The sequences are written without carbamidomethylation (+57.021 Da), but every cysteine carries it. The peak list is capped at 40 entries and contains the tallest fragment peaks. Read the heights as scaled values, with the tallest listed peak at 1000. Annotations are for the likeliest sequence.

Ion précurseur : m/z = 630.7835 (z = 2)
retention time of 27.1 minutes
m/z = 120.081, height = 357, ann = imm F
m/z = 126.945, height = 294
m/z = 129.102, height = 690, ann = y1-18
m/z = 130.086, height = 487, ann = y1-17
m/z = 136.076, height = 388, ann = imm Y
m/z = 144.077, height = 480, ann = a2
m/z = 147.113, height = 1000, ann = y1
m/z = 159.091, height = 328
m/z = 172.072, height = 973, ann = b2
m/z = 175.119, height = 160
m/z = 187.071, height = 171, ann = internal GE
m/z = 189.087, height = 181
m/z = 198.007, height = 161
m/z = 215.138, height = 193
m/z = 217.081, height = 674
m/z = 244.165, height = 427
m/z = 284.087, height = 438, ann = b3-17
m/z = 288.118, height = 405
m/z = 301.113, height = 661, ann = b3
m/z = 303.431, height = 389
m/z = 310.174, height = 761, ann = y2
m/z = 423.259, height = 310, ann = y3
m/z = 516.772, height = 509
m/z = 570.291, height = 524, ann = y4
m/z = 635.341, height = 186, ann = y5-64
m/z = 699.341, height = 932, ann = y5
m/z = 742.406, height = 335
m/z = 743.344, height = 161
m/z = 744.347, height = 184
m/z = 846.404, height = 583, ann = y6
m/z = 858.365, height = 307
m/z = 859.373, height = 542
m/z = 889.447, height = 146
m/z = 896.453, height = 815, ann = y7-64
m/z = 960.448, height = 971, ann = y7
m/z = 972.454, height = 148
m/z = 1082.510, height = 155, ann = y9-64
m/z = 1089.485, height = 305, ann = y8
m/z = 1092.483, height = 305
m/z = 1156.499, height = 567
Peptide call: NGENFEM(ox)LYK
Estimated confidence: firm
Molecular formula: C55H81N13O19S; Calculated monoisotopic mass: 1259.5492 Da; Precursor error: +2.5 ppm; Explained intensity: 64%; Backbone bonds with an ion: 8 of 9; Source protein: Electron transfer flavoprotein subunit alpha (ETFA, A0A2B4SKI5); Position in protein: 235-244; Species: Stylophora pistillata; Neutral mass: 1259.552 Da; Order not shown by the fragments: N1-G2

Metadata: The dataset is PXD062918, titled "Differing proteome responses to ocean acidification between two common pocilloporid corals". The sample originates from Stylophora pistillata. Tissue lysed in 5% SDS buffer with grinding and sonication, reduced (DTT), alkylated (IAA), ethanol-precipitated, digested with trypsin, C18 SPE desalted; label-free LC-MS/MS on Q Exactive HF (P. damicornis) and Orbitrap Fusion Lumos. Experimental condition: material: whole body tissue; treatment: seawater pCO2 ~940 ppm; time: 62 days; medium: seawater at 28 C; method: Q Exactive HF, label-free. Proteolysis: trypsin. Ions fragmented via HCD.